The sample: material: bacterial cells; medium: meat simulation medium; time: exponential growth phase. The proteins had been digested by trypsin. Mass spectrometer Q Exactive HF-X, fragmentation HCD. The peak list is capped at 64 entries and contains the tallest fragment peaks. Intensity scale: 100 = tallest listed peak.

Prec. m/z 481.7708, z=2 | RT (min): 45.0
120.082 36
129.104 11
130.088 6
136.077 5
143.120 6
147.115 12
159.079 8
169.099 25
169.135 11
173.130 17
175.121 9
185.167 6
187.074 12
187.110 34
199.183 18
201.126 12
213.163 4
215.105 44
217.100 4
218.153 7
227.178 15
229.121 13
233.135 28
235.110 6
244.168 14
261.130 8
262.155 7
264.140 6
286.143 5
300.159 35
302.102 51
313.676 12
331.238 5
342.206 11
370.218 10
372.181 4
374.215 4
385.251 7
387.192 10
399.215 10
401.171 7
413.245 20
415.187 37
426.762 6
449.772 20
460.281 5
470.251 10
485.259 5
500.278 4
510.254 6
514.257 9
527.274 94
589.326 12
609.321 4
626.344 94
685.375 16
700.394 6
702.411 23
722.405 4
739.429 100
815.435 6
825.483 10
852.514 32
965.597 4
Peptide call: M(ox)LLEELAK
Certainty: 90%
Theoretical neutral mass: 961.5154 Da
Precursor error: +12.1 ppm
Cleavages seen: 6 of 7
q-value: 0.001
Order not fixed by the main ion series: M1-L2
Assignments: 233.14 (a2), 702.41 (y6), 449.77 (prec-CH4SO++), 201.13 (y2-NH3), 589.33 (y5), 147.12 (y1), 129.10 (y1-H2O), 261.13 (b2), 218.15 (y2), 130.09 (y1-NH3), 331.24 (y3), 460.28 (y4), 374.22 (b3)